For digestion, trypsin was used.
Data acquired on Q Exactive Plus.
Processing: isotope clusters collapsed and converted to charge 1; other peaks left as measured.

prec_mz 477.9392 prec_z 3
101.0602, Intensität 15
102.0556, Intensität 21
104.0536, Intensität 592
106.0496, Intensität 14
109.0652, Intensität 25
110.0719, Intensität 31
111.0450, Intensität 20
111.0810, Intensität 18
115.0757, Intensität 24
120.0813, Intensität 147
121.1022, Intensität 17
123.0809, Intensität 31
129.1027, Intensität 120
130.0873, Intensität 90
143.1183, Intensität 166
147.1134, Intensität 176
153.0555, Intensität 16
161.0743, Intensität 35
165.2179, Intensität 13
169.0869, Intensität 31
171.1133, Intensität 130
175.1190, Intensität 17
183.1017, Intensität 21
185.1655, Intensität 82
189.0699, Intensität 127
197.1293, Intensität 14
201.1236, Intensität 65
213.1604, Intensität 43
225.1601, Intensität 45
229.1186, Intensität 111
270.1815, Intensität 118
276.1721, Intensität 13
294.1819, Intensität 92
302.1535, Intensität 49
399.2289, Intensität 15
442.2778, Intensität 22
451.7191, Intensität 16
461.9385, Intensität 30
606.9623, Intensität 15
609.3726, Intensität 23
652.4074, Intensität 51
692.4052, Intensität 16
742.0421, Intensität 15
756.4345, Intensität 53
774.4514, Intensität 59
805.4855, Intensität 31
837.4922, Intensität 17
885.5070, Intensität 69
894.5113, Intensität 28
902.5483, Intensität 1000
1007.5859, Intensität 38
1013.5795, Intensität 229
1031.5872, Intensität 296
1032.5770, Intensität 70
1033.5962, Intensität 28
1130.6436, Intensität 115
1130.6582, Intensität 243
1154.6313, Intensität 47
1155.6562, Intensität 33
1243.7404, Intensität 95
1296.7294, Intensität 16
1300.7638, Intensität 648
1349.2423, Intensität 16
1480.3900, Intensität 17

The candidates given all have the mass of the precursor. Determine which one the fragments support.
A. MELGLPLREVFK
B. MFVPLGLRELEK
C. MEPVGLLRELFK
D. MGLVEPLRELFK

D - MGLVEPLRELFK.

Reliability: almost certain
Annotation:
y1 +K	147.1134
y2 +F	294.1819
y5 +REL	692.4052
y6 +L	805.4855
y7 +P	902.5483
y8 +E	1031.5872
y9 +V	1130.6582
y10 +L	1243.7404
y11 +G	1300.7638
b2 +MG	189.0699
b3 +L	302.1535
y1-H2O	129.1027
y1-NH3	130.0873
y2-H2O	276.1721
y8-H2O	1013.5795
a2	161.0743
int. GL-CO	143.1183
int. GL	171.1133
int. LV-CO	185.1655
int. VE-CO	201.1236
int. LV	213.1604
int. VE	229.1186
int. GLV	270.1815
int. PLREL	609.3726
imm. E	102.0556
imm. M	104.0536
imm. F	120.0813